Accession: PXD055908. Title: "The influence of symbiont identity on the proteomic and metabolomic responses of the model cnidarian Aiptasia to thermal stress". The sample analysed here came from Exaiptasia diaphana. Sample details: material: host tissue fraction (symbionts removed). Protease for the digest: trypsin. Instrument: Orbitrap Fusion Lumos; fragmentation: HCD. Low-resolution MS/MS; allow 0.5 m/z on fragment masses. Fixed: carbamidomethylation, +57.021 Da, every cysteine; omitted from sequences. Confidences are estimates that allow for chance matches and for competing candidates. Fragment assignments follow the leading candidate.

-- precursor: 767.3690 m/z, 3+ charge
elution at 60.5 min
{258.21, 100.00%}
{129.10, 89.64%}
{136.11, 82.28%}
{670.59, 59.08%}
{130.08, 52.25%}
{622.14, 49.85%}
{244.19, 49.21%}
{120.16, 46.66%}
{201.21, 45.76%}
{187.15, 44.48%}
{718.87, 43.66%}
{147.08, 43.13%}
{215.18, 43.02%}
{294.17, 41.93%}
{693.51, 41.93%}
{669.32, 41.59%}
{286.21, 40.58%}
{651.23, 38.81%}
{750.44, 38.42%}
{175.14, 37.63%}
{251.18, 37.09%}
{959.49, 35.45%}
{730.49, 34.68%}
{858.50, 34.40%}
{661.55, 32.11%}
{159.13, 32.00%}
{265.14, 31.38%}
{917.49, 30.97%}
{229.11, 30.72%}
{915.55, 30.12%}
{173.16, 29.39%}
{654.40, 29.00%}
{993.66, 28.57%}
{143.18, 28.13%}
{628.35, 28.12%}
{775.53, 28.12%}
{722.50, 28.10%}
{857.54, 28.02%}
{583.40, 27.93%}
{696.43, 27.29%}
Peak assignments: 120.16 (imm(F)); 129.10 (y1-H2O); 136.11 (imm(Y)); 147.08 (y1); 187.15 (a2); 215.18 (b2); 294.17 (y2); 696.43 (y18(3+)); 718.87 (b13(2+)); 750.44 (y6); 857.54 (y14(2+))
Best match: VDTGVDLNEYDKSNDLLDFK (prob. 90%)
Mods: none | Elemental formula: C100H154N24O38 | Calculated monoisotopic mass: 2299.0856 Da | Precursor error: -0.2 ppm | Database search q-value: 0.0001 | Protein: Aminotransferase class I/classII large domain-containing protein (A0A913YP89) | Species: Exaiptasia diaphana | Observed mass: 2299.085 Da | Order taken from the database: V1-D2, T3-D6, L7-S13, D15-D18